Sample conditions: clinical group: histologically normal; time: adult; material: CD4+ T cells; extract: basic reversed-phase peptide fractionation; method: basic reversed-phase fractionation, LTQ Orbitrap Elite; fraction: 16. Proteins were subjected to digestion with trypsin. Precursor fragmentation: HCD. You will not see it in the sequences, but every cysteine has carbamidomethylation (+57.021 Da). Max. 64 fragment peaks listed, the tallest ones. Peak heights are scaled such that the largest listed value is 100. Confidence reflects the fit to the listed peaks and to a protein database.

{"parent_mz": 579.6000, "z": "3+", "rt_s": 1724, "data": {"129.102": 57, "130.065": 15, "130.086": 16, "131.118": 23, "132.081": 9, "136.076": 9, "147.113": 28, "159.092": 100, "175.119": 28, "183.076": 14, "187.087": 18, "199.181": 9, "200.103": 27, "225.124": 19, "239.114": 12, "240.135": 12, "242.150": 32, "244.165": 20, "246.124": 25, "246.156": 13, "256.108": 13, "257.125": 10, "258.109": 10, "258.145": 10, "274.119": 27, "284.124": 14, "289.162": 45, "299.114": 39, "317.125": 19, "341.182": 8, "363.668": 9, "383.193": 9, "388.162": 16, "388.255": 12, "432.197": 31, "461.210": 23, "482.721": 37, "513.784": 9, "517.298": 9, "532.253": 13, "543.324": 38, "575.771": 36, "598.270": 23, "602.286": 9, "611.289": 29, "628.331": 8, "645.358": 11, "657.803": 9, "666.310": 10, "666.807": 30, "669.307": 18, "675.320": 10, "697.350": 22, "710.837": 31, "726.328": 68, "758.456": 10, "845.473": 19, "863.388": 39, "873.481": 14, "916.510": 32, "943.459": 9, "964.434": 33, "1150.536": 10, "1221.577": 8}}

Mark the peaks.
y1 +R	175.12
y3 +GG	289.16
y5 +GD	461.21
y6 +H	598.27
y7 +A	669.31
y8 +G	726.33
y8 2+	363.67
y9 +H	863.39
y9 2+	432.20
y10 +T	964.43
y10 2+	482.72
y11 2+ +V	532.25
y12 +S	1150.54
y12 2+	575.77
y13 +A	1221.58
y13 2+	611.29
y14 2+ +Q	675.32
y15 2+ +A	710.84
b2 +(+43.01)-SW	317.13
b3 +A	388.16
y13-H2O 2+	602.29
y14-H2O 2+	666.31
y14-NH3 2+	666.81
b2-H2O	299.11
int(AQ)	200.10
int(TH)	239.11
int(ASV-H2O)	240.14
int(ASV)	258.15
W immonium	159.09

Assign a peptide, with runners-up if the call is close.
(+43.01)-SWAQASVTHGAHGDGGR (prob. 99%)

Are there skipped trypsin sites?
Missed cleavages: none.

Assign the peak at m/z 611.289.
The annotation at m/z 611.289 is y13 2+, which stands for the last 13 residues (ASVTHGAHGDGGR), charge 2+.